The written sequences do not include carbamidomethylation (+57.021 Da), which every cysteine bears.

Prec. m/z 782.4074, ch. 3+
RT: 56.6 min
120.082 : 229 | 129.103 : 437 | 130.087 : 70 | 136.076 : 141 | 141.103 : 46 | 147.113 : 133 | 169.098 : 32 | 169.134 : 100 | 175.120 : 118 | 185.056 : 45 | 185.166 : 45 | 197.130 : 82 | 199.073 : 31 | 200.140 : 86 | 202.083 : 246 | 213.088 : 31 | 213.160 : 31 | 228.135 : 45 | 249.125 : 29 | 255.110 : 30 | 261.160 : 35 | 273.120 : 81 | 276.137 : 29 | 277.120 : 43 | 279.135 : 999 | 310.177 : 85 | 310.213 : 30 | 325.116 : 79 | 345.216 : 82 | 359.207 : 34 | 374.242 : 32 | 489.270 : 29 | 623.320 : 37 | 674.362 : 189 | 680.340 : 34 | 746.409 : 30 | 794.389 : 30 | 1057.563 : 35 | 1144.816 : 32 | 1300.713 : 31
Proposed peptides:
1) SNASLTNNQN[Deamidated]LIQSLKEDLNK - 25%
2) SNASLTNN[Deamidated]QNLIQSLKEDLNK - 20%
3) SNASLTN[Deamidated]NQNLIQSLKEDLNK - 20%
4) SNASLTNNQ[Deamidated]NLIQSLKEDLNK - 10%
Localization is not certain.
Peak assignments under the best match: y1-H2O = 129.103, y1-NH3 = 130.087, y1 = 147.113, b2-NH3 = 185.056, b2 = 202.083, b3-H2O = 255.110, y2 = 261.160, b3 = 273.120, y3 = 374.242, y4 = 489.270, y6 = 746.409, y9-NH3 = 1057.563

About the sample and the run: Source organism: Homo sapiens. Proteins were subjected to digestion with trypsin. The experiment used HCD for fragmentation.